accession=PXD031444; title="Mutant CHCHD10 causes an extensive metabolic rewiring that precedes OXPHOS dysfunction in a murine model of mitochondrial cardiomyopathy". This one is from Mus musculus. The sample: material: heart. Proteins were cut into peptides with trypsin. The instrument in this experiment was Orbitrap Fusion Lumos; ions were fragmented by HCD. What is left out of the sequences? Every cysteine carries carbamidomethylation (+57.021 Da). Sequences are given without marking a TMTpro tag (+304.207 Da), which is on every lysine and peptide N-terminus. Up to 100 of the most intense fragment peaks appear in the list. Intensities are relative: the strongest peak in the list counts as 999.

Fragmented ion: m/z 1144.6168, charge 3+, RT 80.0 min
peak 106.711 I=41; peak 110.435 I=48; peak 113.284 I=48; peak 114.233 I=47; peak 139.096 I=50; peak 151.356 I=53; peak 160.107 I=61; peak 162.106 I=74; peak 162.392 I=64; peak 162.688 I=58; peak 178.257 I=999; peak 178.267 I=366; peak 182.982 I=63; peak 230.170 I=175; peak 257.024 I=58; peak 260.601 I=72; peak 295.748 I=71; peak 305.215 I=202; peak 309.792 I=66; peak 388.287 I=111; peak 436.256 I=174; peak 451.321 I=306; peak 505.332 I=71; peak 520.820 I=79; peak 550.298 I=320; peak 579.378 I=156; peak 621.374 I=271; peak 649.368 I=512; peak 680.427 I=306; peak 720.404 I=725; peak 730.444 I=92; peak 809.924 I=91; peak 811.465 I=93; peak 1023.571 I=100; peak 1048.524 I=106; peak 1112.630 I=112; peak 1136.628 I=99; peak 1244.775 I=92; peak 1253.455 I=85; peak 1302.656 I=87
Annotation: y1+ = 451.321, y2+ = 579.378, y3+ = 680.427, y4+ = 811.465, y7+ = 1112.630, y12++ = 1023.571, b1+ = 436.256, b2+ = 550.298, b3+ = 649.368, b4+ = 720.404, b7+ = 1048.524, a3+ = 621.374, tag ion = 305.215
Possible sequences:
#1 MNVAPACLPQKDWAESTLMTQK (99%)
Molecular formula: C132[13C]21H250N32[15N]6O43S3
Calculated monoisotopic mass: 3430.8233 Da
Intensity explained: 51%
Cleavages seen: 11 of 21
From protein: Coagulation factor X (F10, O88947)
Location: 333-354
Taxon: Mus musculus